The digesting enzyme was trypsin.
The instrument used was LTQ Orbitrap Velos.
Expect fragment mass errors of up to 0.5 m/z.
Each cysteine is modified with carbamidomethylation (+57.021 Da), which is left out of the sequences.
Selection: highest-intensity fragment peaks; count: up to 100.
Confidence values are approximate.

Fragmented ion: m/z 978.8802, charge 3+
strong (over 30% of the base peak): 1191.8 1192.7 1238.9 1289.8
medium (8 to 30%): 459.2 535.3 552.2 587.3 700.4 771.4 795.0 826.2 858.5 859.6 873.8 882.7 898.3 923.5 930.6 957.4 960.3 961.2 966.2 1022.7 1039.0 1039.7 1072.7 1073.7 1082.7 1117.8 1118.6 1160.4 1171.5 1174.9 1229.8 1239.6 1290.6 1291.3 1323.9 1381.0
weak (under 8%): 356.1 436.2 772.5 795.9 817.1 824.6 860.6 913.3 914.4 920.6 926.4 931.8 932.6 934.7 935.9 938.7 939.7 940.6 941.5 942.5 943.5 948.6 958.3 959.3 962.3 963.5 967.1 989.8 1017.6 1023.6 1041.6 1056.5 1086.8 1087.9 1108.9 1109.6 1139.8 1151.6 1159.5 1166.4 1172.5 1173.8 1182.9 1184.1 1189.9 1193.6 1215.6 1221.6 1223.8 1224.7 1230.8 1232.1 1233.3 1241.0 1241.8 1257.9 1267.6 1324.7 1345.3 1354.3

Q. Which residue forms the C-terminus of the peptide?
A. Arginine (R).

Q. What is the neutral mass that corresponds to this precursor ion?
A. Neutral mass: 2933.619 Da; formula: (m/z − 1.00728) × 3.

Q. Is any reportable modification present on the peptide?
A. No modification to report.

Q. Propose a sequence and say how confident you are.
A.
1. KVPGISAATILGDGSVALIVDVSALQGLNR: 90%

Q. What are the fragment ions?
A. b26++ at 1238.9, y4+ at 459.2, y8+ at 858.5, y7+ at 771.4, b28++ at 1323.9, y6+ at 700.4, y5+ at 587.3, b25++ at 1174.9, b23++ at 1082.7, y9+ at 957.4, b26-H2O++ at 1229.8, b22++ at 1039.0, y10+ at 1072.7, b18++ at 826.2, b19++ at 882.7, y8+ M+1 at 859.6, b29++ at 1381.0, b20-NH3++ or b20-H2O++ at 923.5, y19++ at 942.5, y9+ M+1 at 958.3, y7+ M+1 at 772.5, b13+ at 1223.8, y28++ at 1354.3

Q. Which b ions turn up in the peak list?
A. b13, b18, b19, b22, b23, b25, b26, b28 and b29.

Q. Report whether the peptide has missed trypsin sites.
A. Cleavage did not occur after K1; the total is 1.

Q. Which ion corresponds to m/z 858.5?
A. m/z 858.5 represents y8+, namely the last 8 residues (SALQGLNR), charge 1+.

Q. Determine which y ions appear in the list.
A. y4, y5, y6, y7, y8, y9, y10, y19 and y28.